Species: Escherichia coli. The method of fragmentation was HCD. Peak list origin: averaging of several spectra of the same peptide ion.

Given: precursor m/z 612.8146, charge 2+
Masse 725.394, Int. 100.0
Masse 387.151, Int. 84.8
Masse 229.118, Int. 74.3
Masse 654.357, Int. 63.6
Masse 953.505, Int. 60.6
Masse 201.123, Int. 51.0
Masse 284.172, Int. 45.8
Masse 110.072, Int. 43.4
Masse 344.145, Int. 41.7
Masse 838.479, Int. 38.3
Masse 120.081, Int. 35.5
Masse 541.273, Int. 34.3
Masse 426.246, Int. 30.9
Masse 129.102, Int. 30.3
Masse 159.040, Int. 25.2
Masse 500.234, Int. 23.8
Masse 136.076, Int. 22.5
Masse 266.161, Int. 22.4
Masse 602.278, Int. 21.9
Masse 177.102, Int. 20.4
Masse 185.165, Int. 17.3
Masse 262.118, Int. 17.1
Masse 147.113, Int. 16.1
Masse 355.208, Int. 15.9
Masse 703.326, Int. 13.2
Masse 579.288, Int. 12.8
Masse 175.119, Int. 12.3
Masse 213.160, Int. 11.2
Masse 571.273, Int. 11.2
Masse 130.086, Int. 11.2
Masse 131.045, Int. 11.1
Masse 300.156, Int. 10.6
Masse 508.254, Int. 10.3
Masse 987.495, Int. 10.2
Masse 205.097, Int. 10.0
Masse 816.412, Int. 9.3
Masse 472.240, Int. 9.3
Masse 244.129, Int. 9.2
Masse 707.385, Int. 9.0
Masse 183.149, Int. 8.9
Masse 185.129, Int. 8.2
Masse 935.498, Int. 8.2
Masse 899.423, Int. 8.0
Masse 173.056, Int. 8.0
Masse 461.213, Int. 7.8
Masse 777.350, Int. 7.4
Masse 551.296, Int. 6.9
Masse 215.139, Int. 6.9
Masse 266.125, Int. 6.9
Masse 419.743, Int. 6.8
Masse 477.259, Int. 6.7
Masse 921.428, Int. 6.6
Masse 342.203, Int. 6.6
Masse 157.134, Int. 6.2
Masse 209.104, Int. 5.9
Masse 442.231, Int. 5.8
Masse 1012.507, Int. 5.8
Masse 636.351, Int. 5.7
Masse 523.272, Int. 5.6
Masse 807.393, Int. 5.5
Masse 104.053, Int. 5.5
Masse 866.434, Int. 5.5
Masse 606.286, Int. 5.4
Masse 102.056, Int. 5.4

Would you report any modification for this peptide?
The answer is yes: carbamylation on the N-terminus.

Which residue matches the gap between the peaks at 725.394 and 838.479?
Here the gap is 113.085, a match for leucine or isoleucine (L/I) with its residue mass of 113.084.

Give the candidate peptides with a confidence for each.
{"[Carbamyl]-DIDLALDAAHK": "almost certain, 99%"}

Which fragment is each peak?
147.113 = y1, 284.172 = y2, 355.208 = y3, 426.246 = y4, 541.273 = y5, 654.357 = y6, 725.394 = y7, 838.479 = y8, 419.743 = y8 2+, 953.505 = y9, 477.259 = y9 2+, 159.040 = b1, 387.151 = b3, 500.234 = b4, 571.273 = b5, 129.102 = y1-H2O, 130.086 = y1-NH3, 266.161 = y2-H2O, 636.351 = y6-H2O, 707.385 = y7-H2O, 935.498 = y9-H2O, 131.045 = a1, 244.129 = a2, 472.240 = a4, 157.134 = internal LA-CO, 185.129 = internal LA, 201.123 = internal ID-CO, 209.104 = internal AH, 229.118 = internal ID, 300.156 = internal DLA, 342.203 = internal IDL, 110.072 = imm(H)

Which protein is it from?
Aldehyde dehydrogenase B (aldB, P37685), residues 63 to 73.

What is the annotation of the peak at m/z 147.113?
It is y1 at m/z 147.113: the last residue (K), charge 1+.

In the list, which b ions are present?
b1, b3, b4 and b5.

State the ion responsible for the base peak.
m/z: 725.394 | Ion: y7 | Description: the last 7 residues (ALDAAHK), charge 1+